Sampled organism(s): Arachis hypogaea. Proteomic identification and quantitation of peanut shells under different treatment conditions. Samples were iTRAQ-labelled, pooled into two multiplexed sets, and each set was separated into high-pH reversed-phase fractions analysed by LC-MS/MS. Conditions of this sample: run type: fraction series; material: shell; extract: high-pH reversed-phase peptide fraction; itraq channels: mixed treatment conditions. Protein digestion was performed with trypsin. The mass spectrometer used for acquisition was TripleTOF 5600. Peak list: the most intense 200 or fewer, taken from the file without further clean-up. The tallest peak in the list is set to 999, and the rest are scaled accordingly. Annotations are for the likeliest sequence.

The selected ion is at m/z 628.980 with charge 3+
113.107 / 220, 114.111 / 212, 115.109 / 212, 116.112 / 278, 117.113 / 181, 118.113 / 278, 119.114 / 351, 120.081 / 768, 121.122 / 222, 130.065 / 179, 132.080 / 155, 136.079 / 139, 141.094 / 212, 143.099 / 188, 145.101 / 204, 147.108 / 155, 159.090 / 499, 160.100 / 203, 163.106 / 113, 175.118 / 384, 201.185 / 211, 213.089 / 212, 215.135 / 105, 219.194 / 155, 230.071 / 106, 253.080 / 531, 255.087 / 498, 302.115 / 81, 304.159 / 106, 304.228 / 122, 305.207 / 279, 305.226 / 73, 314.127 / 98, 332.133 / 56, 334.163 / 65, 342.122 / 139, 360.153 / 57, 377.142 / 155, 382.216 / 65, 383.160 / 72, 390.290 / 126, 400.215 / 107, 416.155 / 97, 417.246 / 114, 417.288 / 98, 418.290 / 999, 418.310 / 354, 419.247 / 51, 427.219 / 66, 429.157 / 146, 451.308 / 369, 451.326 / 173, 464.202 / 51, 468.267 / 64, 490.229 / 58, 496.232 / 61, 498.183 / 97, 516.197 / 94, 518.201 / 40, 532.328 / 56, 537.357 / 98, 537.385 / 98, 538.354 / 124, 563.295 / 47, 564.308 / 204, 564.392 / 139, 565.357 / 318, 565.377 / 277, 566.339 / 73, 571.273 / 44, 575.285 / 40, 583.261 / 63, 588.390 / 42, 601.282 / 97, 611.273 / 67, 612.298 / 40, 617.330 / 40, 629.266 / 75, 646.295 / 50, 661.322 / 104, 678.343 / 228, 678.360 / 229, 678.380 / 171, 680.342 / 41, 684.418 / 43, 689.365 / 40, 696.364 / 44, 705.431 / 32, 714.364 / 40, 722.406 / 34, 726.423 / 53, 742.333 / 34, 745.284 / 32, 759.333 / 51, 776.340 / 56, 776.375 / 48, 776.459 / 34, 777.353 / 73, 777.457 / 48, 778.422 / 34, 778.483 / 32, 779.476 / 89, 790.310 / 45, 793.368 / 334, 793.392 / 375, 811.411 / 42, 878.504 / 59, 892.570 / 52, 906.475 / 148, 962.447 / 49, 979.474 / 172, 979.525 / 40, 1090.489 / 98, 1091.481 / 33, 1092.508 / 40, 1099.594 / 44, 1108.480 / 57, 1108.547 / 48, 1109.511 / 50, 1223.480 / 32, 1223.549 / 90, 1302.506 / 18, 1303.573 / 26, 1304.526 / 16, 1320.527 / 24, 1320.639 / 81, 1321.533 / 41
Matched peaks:
  175.118 y1 +R
  304.159 y2 +E
  417.246 y3 +L
  564.308 y4 +F
  678.360 y5 +N
  793.392 y6 +D
  979.474 y7 +W
  490.229 y7^2
  1108.480 y8 +E
  1223.549 y9 +D
  418.290 b1 +[+304.2054]-I
  565.357 b2 +F
  777.457 b4 +PD
  906.475 b5 +E
  400.215 y3-NH3
  661.322 y5-NH3
  776.340 y6-NH3
  962.447 y7-NH3
  1090.489 y8-H2O
  1303.573 y10-NH3
  360.153 FPD internal
  377.142 DNF internal
  416.155 WDN internal
  159.090 immonium W
  113.107 tag reporter
  114.111 tag reporter
  115.109 tag reporter
  116.112 tag reporter
  117.113 tag reporter
  118.113 tag reporter
  119.114 tag reporter
  121.122 tag reporter
Putative IDs:
* [+304.2054]-IFPDEWDNFLER (99%)
Modifications: an iTRAQ 8-plex tag on the N-terminus | Molecular formula: C81[13C]7H125N20[15N]O25 | Intensity explained: 38% | Cleavages seen: 11 of 11 | Precursor neutral mass: 1883.918 Da | Order taken from the database: none